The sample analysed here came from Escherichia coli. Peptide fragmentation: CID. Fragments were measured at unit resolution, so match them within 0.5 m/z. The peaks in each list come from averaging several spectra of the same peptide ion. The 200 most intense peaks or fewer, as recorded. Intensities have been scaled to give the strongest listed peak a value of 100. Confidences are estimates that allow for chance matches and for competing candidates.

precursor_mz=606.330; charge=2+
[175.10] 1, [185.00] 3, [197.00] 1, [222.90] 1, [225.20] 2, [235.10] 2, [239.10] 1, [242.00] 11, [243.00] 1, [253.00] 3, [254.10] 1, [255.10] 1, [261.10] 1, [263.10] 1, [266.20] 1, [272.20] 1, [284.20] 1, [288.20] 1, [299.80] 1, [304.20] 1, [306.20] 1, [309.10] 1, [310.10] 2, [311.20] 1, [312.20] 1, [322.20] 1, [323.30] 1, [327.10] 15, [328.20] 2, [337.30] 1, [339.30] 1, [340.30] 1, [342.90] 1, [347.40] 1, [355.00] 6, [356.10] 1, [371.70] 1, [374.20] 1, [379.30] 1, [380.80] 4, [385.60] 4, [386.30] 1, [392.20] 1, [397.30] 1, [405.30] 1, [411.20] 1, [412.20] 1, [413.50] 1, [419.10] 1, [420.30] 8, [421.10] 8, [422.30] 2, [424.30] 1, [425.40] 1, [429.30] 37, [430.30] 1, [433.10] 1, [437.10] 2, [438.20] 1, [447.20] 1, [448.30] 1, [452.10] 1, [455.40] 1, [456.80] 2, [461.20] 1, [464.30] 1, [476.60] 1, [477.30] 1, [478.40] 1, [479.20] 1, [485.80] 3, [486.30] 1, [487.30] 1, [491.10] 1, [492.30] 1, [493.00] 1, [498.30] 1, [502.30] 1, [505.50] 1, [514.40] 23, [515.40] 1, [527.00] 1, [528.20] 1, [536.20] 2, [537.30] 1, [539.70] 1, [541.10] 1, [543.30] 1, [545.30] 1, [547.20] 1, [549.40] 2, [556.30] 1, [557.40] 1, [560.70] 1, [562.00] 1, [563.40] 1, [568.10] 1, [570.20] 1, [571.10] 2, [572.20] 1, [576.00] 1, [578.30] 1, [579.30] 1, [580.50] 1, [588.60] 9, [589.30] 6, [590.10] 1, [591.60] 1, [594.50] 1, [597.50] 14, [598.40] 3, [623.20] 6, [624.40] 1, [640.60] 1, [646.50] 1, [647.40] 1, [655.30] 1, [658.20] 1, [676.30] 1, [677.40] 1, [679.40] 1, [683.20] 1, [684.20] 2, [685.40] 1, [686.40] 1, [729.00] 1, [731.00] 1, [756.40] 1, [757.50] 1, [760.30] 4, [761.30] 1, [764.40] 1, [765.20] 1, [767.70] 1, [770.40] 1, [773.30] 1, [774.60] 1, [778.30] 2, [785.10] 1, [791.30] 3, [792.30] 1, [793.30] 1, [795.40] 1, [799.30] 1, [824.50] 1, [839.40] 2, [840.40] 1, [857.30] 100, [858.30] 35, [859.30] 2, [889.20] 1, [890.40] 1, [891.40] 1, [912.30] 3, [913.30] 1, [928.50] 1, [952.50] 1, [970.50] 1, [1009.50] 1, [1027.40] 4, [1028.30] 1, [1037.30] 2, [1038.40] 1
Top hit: ALGLPHSDVFR
Assignment confidence: 99%
PTMs: none
Calculated mass: 1210.6459 Da
Share of listed intensity explained: 71%
Organism: Escherichia coli
Order not shown by the fragments: A1-L2, S7-D8, V9-R11
Explained peaks:
- 185.00: b2
- 242.00: b3
- 327.10: a4
- 355.00: b4
- 356.10: b4 13C
- 380.80: y6(2+)
- 421.10: y3
- 422.30: y3 13C
- 429.30: y7(2+)
- 485.80: y8(2+)
- 514.40: y9(2+)
- 589.30: b6
- 597.50: parent-H2O(2+)
- 623.20: y5
- 760.30: y6
- 761.30: y6 13C
- 791.30: b8
- 792.30: b8 13C
- 857.30: y7
- 858.30: y7 13C
- 1027.40: y9
- 1028.30: y9 13C